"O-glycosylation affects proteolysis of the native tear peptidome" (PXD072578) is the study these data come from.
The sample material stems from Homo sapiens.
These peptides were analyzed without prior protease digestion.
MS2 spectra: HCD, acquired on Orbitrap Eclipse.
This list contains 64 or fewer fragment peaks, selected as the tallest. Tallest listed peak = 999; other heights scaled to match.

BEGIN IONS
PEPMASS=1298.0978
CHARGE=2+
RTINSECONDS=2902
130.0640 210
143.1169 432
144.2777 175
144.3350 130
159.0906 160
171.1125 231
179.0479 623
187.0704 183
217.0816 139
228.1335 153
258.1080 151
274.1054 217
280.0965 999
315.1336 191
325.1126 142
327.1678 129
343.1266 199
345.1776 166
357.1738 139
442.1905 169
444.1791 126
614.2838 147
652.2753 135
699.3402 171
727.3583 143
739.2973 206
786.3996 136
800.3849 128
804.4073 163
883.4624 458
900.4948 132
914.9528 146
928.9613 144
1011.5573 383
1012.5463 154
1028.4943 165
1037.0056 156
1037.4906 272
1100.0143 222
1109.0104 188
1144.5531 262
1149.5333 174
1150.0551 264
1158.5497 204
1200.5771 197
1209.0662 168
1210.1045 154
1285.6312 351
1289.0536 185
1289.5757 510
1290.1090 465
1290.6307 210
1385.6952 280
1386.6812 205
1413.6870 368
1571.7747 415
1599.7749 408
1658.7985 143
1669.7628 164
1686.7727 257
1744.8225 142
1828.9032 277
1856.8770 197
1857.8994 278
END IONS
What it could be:
1. AVGEQELRKC(cam)NQWSGLSEGSVTC(cam), probability 0.99
Modifications: carbamidomethylation on C10 and carbamidomethylation on C23 | Chemical formula: C106H171N33O39S2 | Calculated monoisotopic mass: 2594.1853 Da | Matched intensity: 67% | Bonds covered: 16 of 22 | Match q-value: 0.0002
Marked peaks: 143.12 = a(2) | 159.09 = immonium W | 171.11 = b(2) | 179.05 = y(1) | 187.07 = int GE | 217.08 = int SE | 228.13 = b(3) | 258.11 = int EQ | 280.10 = y(2) | 345.18 = int SGLS | 357.17 = b(4) | 614.28 = b(6) | 727.36 = b(7) | 739.30 = y(7) | 800.38 = b(13)²⁺ | 883.46 = b(8) | 928.96 = b(16)²⁺ | 1011.56 = b(9) | 1028.49 = b(18)-NH3²⁺ | 1037.01 = b(18)²⁺ | 1100.01 = b(20)-H2O²⁺ | 1109.01 = b(20)²⁺ | 1149.53 = b(21)-H2O²⁺ | 1150.06 = b(21)-NH3²⁺ | 1158.55 = b(21)²⁺ | 1200.58 = b(22)-NH3²⁺ | 1209.07 = b(22)²⁺ | 1285.63 = b(11) | 1289.58 = precursor-NH3²⁺ | 1385.70 = a(12) | 1413.69 = b(12) | 1571.77 = a(13) | 1599.77 = b(13) | 1658.80 = a(14) | 1669.76 = b(14)-NH3 | 1686.77 = b(14) | 1828.90 = a(16) | 1856.88 = b(16)